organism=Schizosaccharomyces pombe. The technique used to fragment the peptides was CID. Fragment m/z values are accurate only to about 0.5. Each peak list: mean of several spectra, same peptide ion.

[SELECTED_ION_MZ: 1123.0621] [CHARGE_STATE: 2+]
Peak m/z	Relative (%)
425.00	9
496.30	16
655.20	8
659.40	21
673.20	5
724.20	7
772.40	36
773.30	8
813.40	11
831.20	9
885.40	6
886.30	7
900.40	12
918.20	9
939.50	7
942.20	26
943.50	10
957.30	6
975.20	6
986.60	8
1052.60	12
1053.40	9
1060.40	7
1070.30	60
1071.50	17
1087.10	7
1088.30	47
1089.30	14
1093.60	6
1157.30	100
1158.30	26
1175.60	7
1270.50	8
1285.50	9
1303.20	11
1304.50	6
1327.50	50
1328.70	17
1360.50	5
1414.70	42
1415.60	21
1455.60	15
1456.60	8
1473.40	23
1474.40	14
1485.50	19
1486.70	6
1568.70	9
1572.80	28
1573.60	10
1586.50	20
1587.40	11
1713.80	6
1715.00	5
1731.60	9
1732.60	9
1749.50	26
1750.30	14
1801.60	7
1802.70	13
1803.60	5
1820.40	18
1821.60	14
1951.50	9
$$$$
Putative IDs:
* AAETATQSASGISQGILYAMFK: 0.99
PTMs: none
Formula: C98H157N25O33S
Monoisotopic mass: 2244.1096 Da
Intensity explained: 79%
Backbone bonds with an ion: 15 of 21
From protein: Aromatic amino acid aminotransferase C56E4.03 (SPAC56E4.03, O14192)
Location: 321-342
Taxon: Schizosaccharomyces pombe
Order not shown by the fragments: A1-A5, T6-Q7, F21-K22
Labelled peaks:
y3	425.00
y4	496.30
y5	659.40
b7	673.20
y6	772.40
y6 M+1	773.30
b9	831.20
y7	885.40
b10	918.20
y8	942.20
b11-H2O	957.30
b11	975.20
a12	1060.40
y9	1070.30
y9 M+1	1071.50
b12	1088.30
b12 M+1	1089.30
y10	1157.30
y11	1270.50
b14-H2O	1285.50
b14	1303.20
y12	1327.50
y12 M+1	1328.70
b15	1360.50
y13	1414.70
y13 M+1	1415.60
b16-H2O	1455.60
b16-H2O M+1	1456.60
b16	1473.40
b16 M+1	1474.40
y14	1485.50
y14 M+1	1486.70
b17-H2O	1568.70
y15	1572.80
b17	1586.50
b17 M+1	1587.40
b18-H2O	1731.60
b18	1749.50
b18 M+1	1750.30
y17	1801.60
b19-H2O	1802.70
b20	1951.50